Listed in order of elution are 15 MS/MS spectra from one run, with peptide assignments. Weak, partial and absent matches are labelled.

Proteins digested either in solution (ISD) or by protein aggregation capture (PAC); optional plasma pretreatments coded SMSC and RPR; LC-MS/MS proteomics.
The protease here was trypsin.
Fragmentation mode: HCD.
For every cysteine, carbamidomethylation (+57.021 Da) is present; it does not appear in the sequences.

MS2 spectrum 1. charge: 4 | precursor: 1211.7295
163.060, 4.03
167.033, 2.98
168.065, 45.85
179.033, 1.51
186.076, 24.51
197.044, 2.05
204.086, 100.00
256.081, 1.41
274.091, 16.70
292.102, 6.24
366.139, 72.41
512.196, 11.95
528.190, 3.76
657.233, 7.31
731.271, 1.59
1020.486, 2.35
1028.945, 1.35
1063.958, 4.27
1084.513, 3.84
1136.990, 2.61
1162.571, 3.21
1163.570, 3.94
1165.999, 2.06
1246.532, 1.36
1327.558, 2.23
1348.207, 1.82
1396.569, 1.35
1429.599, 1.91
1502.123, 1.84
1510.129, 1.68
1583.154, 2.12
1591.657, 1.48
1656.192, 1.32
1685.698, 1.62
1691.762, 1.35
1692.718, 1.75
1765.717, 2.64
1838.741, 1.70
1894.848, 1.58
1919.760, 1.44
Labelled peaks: none
ID: none found

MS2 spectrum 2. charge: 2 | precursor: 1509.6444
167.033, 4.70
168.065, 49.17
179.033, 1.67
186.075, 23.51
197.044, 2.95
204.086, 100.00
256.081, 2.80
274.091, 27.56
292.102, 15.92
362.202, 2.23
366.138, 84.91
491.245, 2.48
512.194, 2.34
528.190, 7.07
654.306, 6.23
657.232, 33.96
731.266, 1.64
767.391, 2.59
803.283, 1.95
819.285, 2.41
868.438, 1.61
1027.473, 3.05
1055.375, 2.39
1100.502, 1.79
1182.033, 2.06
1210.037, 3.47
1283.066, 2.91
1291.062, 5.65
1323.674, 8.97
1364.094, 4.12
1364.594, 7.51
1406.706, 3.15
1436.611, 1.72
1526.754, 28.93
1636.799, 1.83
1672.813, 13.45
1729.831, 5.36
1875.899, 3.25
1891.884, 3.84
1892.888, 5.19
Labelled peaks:
- HexNAc-2H2O, 168.065
- HexNAc-H2O, 186.075
- HexNAc, 204.086
- NeuAc-H2O, 274.091
- NeuAc, 292.102
- y3, 362.202
- HexHexNAc, 366.138
- y4, 491.245
- HexHexNAcFuc, 512.194
- Hex2HexNAc, 528.190
- y5, 654.306
- HexHexNAcNeuAc, 657.232
- y6, 767.391
- y7, 868.438
- Y4++, 1027.473
- Y0, 1323.674
- Y1, 1526.754
- Y1+Fuc, 1672.813
- Y2, 1729.831
- Y2+Fuc, 1875.899
- Y3, 1891.884
- Y3 13C, 1892.888
ID: IVN(HexNAc3Hex4Fuc1NeuAc1)ETLYENTK [0.90]
Molecular formula: C123H200N18O68
Order not shown by the fragments: I1-E4, N9-K11

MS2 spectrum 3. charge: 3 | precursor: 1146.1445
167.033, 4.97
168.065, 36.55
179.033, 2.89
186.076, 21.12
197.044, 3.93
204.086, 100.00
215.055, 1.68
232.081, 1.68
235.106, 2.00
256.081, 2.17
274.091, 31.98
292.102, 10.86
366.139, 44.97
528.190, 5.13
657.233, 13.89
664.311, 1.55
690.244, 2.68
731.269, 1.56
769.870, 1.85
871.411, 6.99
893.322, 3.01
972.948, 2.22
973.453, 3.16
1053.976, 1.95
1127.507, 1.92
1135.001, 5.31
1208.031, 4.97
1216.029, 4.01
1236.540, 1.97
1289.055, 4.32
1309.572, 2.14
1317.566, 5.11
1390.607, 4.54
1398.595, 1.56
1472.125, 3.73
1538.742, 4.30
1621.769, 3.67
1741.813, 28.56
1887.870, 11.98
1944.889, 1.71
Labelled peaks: none
ID: unassigned

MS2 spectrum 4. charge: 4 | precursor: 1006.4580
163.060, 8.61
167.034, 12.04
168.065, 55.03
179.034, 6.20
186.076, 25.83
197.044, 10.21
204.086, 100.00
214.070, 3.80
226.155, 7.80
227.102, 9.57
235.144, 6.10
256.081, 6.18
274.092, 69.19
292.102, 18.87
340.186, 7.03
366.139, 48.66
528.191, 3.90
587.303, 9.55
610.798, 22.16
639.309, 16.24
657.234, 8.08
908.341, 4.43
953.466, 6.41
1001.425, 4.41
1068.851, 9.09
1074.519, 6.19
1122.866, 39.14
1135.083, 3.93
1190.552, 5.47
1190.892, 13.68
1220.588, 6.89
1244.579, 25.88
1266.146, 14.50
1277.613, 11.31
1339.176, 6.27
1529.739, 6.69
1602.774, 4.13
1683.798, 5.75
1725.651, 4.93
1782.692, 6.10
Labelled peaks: none
ID: no reliable match

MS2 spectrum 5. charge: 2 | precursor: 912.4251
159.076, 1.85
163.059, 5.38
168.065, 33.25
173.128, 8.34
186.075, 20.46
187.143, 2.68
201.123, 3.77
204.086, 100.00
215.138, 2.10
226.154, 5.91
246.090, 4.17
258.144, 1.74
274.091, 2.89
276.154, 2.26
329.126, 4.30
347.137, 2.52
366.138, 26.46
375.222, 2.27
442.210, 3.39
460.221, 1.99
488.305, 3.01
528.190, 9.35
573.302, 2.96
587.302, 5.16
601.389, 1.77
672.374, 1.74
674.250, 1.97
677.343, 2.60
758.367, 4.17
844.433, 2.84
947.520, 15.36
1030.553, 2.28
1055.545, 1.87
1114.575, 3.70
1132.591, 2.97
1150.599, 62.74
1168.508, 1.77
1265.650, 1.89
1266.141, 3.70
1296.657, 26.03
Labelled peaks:
- HexNAc-2H2O, 168.065
- HexNAc-H2O, 186.075
- internal TL-CO, 187.143
- HexNAc, 204.086
- internal TL, 215.138
- b2, 246.090
- y2-H2O, 258.144
- y2, 276.154
- b3-H2O, 329.126
- b3, 347.137
- HexHexNAc, 366.138
- y3, 375.222
- b4-H2O, 442.210
- b4, 460.221
- y4, 488.305
- Hex2HexNAc, 528.190
- b5, 573.302
- y5, 601.389
- b6, 672.374
- Y2++, 677.343
- Y3++, 758.367
- Y0, 947.520
- Y1, 1150.599
- Y1+Fuc, 1296.657
ID: NMTLLVEK plus an N-glycan near 876 Da; its composition is open [0.90]

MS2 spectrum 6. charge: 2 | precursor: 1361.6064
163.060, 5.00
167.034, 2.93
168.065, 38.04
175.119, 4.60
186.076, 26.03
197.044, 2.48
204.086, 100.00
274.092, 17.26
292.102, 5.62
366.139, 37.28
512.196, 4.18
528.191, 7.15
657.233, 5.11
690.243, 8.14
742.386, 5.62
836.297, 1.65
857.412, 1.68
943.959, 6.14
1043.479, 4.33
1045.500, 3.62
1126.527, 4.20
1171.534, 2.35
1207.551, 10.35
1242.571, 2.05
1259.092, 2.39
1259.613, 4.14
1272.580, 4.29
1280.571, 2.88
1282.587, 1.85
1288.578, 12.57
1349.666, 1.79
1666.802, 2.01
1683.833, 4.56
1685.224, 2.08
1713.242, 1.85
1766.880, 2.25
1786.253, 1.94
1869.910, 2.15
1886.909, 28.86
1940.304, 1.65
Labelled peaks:
- HexNAc-2H2O, 168.065
- y1, 175.119
- HexNAc-H2O, 186.076
- HexNAc, 204.086
- HexHexNAc, 366.139
- HexHexNAcFuc, 512.196
- Hex2HexNAc, 528.191
- y5, 742.386
- y6, 857.412
- Y1++, 943.959
- y8, 1043.479
- Y2++, 1045.500
- Y3++, 1126.527
- y9, 1171.534
- Y4++, 1207.551
- y10, 1272.580
- Y5++, 1288.578
- Y0, 1683.833
- Y1, 1886.909
ID: LANLTQGEDQYYLR plus an N-glycan near 1038 Da; its composition is open [0.90]

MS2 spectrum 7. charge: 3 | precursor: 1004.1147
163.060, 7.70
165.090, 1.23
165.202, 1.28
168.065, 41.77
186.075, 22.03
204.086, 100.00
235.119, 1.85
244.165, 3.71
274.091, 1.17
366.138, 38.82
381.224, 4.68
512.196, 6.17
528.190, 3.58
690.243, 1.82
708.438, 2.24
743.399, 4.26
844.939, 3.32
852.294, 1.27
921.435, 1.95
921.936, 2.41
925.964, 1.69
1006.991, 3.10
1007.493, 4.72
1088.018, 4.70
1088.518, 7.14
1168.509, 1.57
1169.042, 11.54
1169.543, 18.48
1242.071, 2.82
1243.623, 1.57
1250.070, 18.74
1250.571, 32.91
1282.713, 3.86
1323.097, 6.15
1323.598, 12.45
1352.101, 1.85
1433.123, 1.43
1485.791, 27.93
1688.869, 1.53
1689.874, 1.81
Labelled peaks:
- HexNAc-2H2O, 168.065
- HexNAc-H2O, 186.075
- HexNAc, 204.086
- internal HP, 235.119
- y2, 244.165
- HexHexNAc, 366.138
- y3, 381.224
- HexHexNAcFuc, 512.196
- Hex2HexNAc, 528.190
- y6, 708.438
- Y1++, 743.399
- Y2++, 844.939
- Y3++, 925.964
- Y4++, 1006.991
- Y4++ 13C, 1007.493
- Y5++, 1088.018
- Y5++ 13C, 1088.518
- Y0, 1282.713
- Y1, 1485.791
- Y2, 1688.869
- Y2 13C, 1689.874
ID: AEFN(HexNAc3Hex6Fuc1)ITLIHPK [0.90]
Molecular formula: C126H204N18O65
Order not shown by the fragments: A1-I5, T6-I8, P10-K11

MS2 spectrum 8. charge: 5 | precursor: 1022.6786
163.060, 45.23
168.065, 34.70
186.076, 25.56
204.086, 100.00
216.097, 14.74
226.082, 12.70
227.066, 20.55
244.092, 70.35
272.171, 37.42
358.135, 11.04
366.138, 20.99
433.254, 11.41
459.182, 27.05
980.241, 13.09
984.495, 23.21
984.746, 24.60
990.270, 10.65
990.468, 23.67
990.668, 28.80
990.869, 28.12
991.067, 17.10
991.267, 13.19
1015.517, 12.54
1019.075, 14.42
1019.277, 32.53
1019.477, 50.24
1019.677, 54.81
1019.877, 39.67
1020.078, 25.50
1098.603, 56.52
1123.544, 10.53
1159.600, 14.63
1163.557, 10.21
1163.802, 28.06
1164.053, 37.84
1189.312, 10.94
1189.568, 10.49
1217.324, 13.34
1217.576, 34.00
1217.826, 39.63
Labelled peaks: none
ID: none found

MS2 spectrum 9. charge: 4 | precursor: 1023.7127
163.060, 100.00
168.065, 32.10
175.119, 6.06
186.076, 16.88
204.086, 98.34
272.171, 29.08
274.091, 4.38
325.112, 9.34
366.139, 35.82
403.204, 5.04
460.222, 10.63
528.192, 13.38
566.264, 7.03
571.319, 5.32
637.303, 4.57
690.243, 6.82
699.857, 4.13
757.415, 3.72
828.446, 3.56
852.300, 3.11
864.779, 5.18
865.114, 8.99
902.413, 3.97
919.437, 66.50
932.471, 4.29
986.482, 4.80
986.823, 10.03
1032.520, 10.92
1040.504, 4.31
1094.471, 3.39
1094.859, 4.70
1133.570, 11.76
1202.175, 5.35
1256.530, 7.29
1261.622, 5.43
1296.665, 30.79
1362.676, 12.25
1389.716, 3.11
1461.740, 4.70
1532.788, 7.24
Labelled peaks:
- HexNAc-2H2O, 168.065
- y1, 175.119
- HexNAc-H2O, 186.076
- HexNAc, 204.086
- HexHexNAc, 366.139
- y3, 403.204
- y8++, 460.222
- Hex2HexNAc, 528.192
- y4, 566.264
- y5, 637.303
- Y1+++, 864.779
- Y1+++ 13C, 865.114
- y8-NH3, 902.413
- y8, 919.437
- Y2+++, 932.471
- Y3+++, 986.482
- Y3+++ 13C, 986.823
- y9, 1032.520
- Y4+++, 1040.504
- y10, 1133.570
- y11, 1261.622
- Y1++, 1296.665
- y12, 1362.676
- y13, 1461.740
- y14, 1532.788
ID: VNLTTNTIAVTQTLPNAAYNNR carrying about 1703 Da of N-glycan of unsettled composition [0.90]

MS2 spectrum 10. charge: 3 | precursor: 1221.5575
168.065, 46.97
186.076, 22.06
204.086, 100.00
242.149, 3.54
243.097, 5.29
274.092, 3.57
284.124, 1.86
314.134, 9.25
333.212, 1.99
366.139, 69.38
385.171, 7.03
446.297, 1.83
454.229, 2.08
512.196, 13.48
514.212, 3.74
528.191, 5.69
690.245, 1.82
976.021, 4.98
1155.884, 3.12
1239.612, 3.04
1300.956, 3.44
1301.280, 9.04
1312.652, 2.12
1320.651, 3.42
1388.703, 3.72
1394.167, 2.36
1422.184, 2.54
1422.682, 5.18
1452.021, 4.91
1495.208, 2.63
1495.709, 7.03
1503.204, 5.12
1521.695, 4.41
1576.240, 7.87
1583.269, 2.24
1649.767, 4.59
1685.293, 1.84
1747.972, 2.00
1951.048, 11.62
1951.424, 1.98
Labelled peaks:
- HexNAc-2H2O, 168.065
- HexNAc-H2O, 186.076
- HexNAc, 204.086
- b2, 242.149
- y3, 333.212
- HexHexNAc, 366.139
- y4, 446.297
- HexHexNAcFuc, 512.196
- Hex2HexNAc, 528.191
- Y1++, 976.021
- Y4++, 1239.612
- Y5++, 1320.651
- Y0, 1747.972
- Y1, 1951.048
ID: LQLSNGNM(ox)TLTLLSVK, glycosylated (about 1915 Da of glycan, composition uncertain) [0.90]

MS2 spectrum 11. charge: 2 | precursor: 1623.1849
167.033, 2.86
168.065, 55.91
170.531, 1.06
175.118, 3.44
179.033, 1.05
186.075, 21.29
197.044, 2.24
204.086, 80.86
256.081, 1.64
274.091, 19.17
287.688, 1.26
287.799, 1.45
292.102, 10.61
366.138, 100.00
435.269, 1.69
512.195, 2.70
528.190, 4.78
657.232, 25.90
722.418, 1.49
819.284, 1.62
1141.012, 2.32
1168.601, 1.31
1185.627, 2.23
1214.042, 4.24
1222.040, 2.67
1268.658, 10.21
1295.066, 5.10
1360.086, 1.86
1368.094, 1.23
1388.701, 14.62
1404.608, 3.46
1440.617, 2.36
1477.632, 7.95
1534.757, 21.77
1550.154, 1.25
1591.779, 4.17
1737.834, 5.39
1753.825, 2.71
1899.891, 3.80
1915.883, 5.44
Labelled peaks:
- HexNAc-2H2O, 168.065
- y1, 175.118
- HexNAc-H2O, 186.075
- HexNAc, 204.086
- NeuAc-H2O, 274.091
- NeuAc, 292.102
- HexHexNAc, 366.138
- y3, 435.269
- HexHexNAcFuc, 512.195
- Hex2HexNAc, 528.190
- HexHexNAcNeuAc, 657.232
- y6, 722.418
- Y0, 1185.627
- Y1, 1388.701
- Y1+Fuc, 1534.757
- Y2, 1591.779
- Y2+Fuc, 1737.834
- Y3, 1753.825
- Y4, 1915.883
ID: SYN(HexNAc4Hex5Fuc1NeuAc1)VTSVLFR [0.90]
Molecular formula: C133H213N19O73
Order not shown by the fragments: S1-V4, T5-V7, L8-F9

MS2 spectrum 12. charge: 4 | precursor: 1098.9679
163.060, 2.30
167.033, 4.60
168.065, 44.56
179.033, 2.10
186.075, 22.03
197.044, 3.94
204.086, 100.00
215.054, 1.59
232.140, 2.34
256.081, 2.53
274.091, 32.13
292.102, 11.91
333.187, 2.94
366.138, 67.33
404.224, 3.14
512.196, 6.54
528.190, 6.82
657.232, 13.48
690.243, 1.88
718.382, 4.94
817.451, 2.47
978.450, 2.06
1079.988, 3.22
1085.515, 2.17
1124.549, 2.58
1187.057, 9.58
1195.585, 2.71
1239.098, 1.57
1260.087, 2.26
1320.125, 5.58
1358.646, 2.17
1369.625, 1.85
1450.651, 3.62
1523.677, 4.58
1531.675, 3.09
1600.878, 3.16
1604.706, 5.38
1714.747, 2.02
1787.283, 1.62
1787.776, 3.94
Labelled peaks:
- HexNAc-2H2O, 168.065
- HexNAc-H2O, 186.075
- HexNAc, 204.086
- y2, 232.140
- NeuAc-H2O, 274.091
- NeuAc, 292.102
- y3, 333.187
- HexHexNAc, 366.138
- y4, 404.224
- HexHexNAcFuc, 512.196
- Hex2HexNAc, 528.190
- HexHexNAcNeuAc, 657.232
- y7, 718.382
- y8, 817.451
- y18++, 978.450
- Y0++, 1085.515
- y10, 1124.549
- Y1++, 1187.057
- y11, 1195.585
- Y1+Fuc++, 1260.087
- y12, 1358.646
- Y3++, 1369.625
- Y4++, 1450.651
- Y5++, 1531.675
ID: ITPNNN(HexNAc4Hex6Fuc1NeuAc1)GTYACFVSNLATGR isolated at M+1 [0.90]
Molecular formula: C177H283N33O93S
Order not shown by the fragments: I1-T2, P3-T8, C11-F12, S14-L16, G19-R20

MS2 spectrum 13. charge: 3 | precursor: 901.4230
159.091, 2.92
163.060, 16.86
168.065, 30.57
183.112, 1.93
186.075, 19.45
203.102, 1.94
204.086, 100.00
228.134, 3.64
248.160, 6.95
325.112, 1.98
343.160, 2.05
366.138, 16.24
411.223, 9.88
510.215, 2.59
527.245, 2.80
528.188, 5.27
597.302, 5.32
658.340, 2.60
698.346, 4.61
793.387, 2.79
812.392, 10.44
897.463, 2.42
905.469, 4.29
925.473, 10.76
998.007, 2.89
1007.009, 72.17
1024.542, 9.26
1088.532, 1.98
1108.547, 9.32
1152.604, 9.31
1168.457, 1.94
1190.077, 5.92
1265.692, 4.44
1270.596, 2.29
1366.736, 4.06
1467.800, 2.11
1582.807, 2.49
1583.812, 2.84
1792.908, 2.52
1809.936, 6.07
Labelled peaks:
- imm W, 159.091
- HexNAc-2H2O, 168.065
- HexNAc-H2O, 186.075
- internal TT, 203.102
- HexNAc, 204.086
- b2, 228.134
- y2, 248.160
- b3, 343.160
- HexHexNAc, 366.138
- y3, 411.223
- b5-H2O, 527.245
- Hex2HexNAc, 528.188
- y4, 597.302
- b6, 658.340
- y5, 698.346
- Y3+++, 793.387
- y6, 812.392
- Y0++, 905.469
- y7, 925.473
- Y1++, 1007.009
- y8, 1024.542
- Y2++, 1108.547
- y9, 1152.604
- y10, 1265.692
- Y4++, 1270.596
- y11, 1366.736
- y13, 1582.807
- y13 13C, 1583.812
- Y0, 1809.936
ID: LN(HexNAc2Hex3)DTTLQVLNTWYTK [0.90]
Molecular formula: C116H184N22O51
Order not shown by the fragments: L1-N2, T14-K15

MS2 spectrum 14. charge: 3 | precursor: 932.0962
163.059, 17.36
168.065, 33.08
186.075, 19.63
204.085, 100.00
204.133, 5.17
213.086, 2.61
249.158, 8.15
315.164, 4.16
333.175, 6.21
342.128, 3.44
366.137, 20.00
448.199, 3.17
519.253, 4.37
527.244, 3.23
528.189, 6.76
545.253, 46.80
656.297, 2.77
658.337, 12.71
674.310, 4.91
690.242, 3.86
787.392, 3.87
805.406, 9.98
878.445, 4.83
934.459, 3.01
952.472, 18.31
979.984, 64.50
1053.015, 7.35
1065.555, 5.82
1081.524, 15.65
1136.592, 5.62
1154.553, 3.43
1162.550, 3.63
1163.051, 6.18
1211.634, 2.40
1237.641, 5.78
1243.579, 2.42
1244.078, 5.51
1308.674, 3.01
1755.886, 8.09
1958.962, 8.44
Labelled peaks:
- HexNAc-2H2O, 168.065
- HexNAc-H2O, 186.075
- HexNAc, 204.085
- y2, 204.133
- internal PD, 213.086
- a2, 249.158
- y3-H2O, 315.164
- y3, 333.175
- internal PDE, 342.128
- HexHexNAc, 366.137
- y4, 448.199
- b5, 519.253
- y5-H2O, 527.244
- Hex2HexNAc, 528.189
- y5, 545.253
- y6, 658.337
- b7-NH3, 674.310
- b8-NH3, 787.392
- y7, 805.406
- Y0++, 878.445
- b9-NH3, 934.459
- y8, 952.472
- Y1++, 979.984
- Y1+Fuc++, 1053.015
- y9, 1065.555
- b10-NH3, 1081.524
- y10, 1136.592
- Y2+Fuc++, 1154.553
- Y3++, 1162.550
- Y3++ 13C, 1163.051
- b11, 1211.634
- y11, 1237.641
- Y4++, 1243.579
- Y4++ 13C, 1244.078
- Y0, 1755.886
- Y1, 1958.962
ID: YLGN(HexNAc2Hex3Fuc1)ATAIFFLPDEGK [0.90]
Molecular formula: C123H188N20O53
Order not shown by the fragments: Y1-A5, G15-K16

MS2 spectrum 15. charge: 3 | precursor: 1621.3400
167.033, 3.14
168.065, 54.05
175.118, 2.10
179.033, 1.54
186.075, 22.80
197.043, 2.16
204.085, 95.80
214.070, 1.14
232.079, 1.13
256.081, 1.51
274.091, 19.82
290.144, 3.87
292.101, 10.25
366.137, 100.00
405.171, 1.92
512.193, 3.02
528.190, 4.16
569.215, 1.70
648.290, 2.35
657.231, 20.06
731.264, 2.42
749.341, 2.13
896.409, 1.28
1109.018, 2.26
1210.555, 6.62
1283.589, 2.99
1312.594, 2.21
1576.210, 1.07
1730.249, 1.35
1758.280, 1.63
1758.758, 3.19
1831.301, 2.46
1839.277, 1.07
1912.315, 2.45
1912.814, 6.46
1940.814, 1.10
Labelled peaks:
- HexNAc-2H2O, 168.065
- y1, 175.118
- HexNAc-H2O, 186.075
- HexNAc, 204.085
- y2, 290.144
- HexHexNAc, 366.137
- y3, 405.171
- HexHexNAcFuc, 512.193
- Hex2HexNAc, 528.190
- y6, 648.290
- y7, 749.341
- y8, 896.409
- Y0++, 1109.018
- Y1++, 1210.555
- Y1+Fuc++, 1283.589
ID: SLGSGGSVSQLFSNFTGSVDDR carrying about 2645 Da of N-glycan of unsettled composition [0.90]